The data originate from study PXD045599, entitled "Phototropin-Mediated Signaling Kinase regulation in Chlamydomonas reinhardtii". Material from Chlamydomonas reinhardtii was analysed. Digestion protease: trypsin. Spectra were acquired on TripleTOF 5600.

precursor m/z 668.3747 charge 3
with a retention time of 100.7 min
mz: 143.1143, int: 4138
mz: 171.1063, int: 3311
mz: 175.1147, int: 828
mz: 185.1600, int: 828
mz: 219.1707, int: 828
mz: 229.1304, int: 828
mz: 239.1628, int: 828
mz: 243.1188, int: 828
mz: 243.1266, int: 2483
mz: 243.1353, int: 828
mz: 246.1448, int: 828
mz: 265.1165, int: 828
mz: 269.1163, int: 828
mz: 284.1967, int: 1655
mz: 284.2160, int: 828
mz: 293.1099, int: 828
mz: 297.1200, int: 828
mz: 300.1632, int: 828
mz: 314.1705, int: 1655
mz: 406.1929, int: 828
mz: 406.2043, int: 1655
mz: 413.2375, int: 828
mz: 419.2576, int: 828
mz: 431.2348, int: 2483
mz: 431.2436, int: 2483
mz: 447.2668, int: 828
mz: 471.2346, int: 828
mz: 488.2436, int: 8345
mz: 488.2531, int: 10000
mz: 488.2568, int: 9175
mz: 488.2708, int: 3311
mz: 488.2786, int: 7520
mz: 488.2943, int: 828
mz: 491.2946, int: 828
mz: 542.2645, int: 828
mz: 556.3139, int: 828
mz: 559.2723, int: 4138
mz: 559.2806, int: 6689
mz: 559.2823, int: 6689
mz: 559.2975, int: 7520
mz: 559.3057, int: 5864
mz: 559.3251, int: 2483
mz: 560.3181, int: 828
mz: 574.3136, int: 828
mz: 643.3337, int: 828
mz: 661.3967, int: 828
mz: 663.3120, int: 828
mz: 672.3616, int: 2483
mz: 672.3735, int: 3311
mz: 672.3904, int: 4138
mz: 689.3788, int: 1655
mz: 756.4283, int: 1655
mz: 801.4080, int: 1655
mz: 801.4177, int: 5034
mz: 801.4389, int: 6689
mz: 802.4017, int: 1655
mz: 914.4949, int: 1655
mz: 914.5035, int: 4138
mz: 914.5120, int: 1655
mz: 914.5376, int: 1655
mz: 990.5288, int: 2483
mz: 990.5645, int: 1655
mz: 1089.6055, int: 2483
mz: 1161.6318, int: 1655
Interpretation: AVLEYLTAEVLELAGNAAR
Certainty: confident, 99%
Other candidates: none found
Calculated monoisotopic mass: 2002.0735 Da
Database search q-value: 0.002
Observed mass: 2002.102 Da
Cleavage: one end was not made by the enzyme
Assignments: 431.2348: y4; 488.2568: y5; 559.2975: y6; 672.3735: y7; 801.4177: y8; 914.5035: y9; 284.1967: b3; 413.2375: b4; 689.3788: b6; 229.1304: y2-17; 300.1632: y3-17; 471.2346: y5-17; 542.2645: y6-17; 314.1705: int. ELA; 406.1929: int. LEY